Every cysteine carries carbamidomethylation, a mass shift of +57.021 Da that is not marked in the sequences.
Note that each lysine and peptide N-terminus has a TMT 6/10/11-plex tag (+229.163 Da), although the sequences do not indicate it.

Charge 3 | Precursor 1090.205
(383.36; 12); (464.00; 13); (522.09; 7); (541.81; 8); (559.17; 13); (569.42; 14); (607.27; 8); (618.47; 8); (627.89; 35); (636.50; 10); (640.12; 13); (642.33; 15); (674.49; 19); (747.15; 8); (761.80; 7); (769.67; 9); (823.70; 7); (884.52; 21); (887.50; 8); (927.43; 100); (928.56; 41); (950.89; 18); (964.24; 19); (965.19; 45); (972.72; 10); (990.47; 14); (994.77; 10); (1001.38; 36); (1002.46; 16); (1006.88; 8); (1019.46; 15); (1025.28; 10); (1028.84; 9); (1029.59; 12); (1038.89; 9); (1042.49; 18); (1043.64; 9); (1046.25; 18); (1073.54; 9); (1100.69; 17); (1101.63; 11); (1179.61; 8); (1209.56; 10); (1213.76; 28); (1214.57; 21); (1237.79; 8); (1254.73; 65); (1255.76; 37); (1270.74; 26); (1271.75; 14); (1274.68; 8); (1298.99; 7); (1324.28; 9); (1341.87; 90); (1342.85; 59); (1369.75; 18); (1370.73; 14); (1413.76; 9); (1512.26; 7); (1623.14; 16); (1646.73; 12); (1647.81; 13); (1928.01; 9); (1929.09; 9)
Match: LLGELESELGAPAINYDPDDPW[Trp->Kynurenin]AADHAR, probability 85%
Calculated monoisotopic mass: 3267.5887 Da
Cleavages seen: 14 of 27
Measured neutral mass: 3267.593 Da
Order not fixed by the main ion series: L1-E4, L5-E6, S7-E8, P12-I14, N15-Y16, P18-D19, P21-A23, A24-D25, A27-R28
Peak identities:
927.43 → y8
1341.87 → b11
1254.73 → y11
1342.85 → b11 iso1
928.56 → y8 iso1
1255.76 → y11 iso1
627.89 → y11++
1213.76 → b9
1270.74 → b10
884.52 → b6
1214.57 → b9 iso1
950.89 → b16++
1369.75 → y12
1042.49 → y9
1100.69 → b8
1623.14 → b14
642.33 → b4
1271.75 → b10 iso1
569.42 → y5
1370.73 → y12 iso1
1647.81 → y14 iso1
383.36 → y3
1646.73 → y14
1101.63 → b8 iso1
1928.01 → y17
1043.64 → y9 iso1
1028.84 → y19++
1929.09 → y17 iso1
1512.26 → b26++
522.09 → y9++
823.70 → y14++

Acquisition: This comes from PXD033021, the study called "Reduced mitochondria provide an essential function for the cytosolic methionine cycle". The origin of the sample is Paratrimastix pyriformis. Experimental condition: material: cells; tmt channels: differential centrifugation subcellular fractions (LOPIT). Proteolytic enzyme: trypsin. For these measurements the instrument was Orbitrap Fusion and fragmentation was done by CID. Low-resolution MS/MS; allow 0.5 m/z on fragment masses.